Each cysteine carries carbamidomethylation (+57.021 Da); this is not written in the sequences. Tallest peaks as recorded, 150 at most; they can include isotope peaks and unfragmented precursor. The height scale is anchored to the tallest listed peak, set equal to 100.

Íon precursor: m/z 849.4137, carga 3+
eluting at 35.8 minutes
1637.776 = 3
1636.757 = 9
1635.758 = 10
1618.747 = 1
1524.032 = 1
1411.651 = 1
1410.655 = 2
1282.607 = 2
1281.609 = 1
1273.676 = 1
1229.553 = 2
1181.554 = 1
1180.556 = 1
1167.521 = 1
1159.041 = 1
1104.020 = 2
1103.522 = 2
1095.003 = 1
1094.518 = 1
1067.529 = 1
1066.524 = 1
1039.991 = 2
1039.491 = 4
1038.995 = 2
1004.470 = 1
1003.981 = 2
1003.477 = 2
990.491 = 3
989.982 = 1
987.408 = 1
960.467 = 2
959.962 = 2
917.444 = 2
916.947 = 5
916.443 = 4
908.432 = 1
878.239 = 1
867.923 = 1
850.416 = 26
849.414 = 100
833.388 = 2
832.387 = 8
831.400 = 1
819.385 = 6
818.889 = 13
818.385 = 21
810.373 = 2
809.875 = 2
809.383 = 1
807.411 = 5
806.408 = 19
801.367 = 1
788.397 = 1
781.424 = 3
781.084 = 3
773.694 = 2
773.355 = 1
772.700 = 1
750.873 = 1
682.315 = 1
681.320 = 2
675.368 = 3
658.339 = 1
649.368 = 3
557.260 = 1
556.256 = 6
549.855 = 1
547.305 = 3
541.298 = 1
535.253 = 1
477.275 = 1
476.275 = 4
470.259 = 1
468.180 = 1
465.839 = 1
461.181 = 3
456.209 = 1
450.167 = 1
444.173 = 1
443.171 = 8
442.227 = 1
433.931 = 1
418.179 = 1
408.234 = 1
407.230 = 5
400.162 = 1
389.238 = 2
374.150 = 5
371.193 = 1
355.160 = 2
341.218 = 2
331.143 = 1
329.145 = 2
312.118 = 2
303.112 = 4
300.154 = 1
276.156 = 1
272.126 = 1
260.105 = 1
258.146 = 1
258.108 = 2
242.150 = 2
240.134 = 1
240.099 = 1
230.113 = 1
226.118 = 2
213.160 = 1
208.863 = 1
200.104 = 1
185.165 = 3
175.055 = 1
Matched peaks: 407.23 [y3] | 649.37 [y5] | 1066.52 [y9] | 1180.56 [y10] | 1281.61 [y11] | 1410.66 [y12] | 1635.76 [y14] | 818.39 [y14 2+] | 867.92 [y15 2+] | 916.44 [y16 2+] | 959.96 [y17 2+] | 1003.48 [y18 2+] | 1039.00 [y19 2+] | 1103.52 [y20 2+] | 213.16 [b2] | 341.22 [b3] | 470.26 [b4] | 541.30 [b5] | 1618.75 [y14-NH3] | 809.38 [y14-H2O 2+] | 809.88 [y14-NH3 2+] | 1094.52 [y20-H2O 2+] | 1095.00 [y20-NH3 2+] | 1159.04 [y21-NH3 2+] | 185.17 [a2] | 849.41 [parent 3+] | 272.13 [internal SSP] | 329.15 [internal QEA] | 355.16 [internal PQE] | 371.19 [internal LQE] | 442.23 [internal LQEA] | 456.21 [internal PQET] | 408.23 [y3 M+1] | 810.37 [y14-NH3 2+ M+1] | 818.89 [y14 2+ M+1] | 819.39 [y14 2+ M+2] | 916.95 [y16 2+ M+1] | 917.44 [y16 2+ M+2] | 960.47 [y17 2+ M+1] | 1003.98 [y18 2+ M+1] | 1039.49 [y19 2+ M+1] | 1039.99 [y19 2+ M+2] | 1067.53 [y9 M+1] | 1104.02 [y20 2+ M+1] | 1181.55 [y10 M+1] | 1282.61 [y11 M+1] | 1411.65 [y12 M+1] | 1636.76 [y14 M+1]
Suggested sequence: VLQEASSPVPQETNSNTDNKPYK, 0.90
Formula: C108H172N30O41; Monoisotopic mass: 2545.2296 Da; Mass error: -4.1 ppm; Cleavages seen: 14 of 22; From protein: Zinc finger homeobox protein 4 (ZFHX4, Q86UP3); Location: 1527-1549; Neutral mass: 2545.219 Da

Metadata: Sample origin: Homo sapiens. Recorded for this sample: strain: U2OS; treatment: untreated; time: 0 h; extract: His10-SUMO-2 conjugate purification (denaturing). Proteolysis was carried out with trypsin. MS2 fragmentation method: HCD.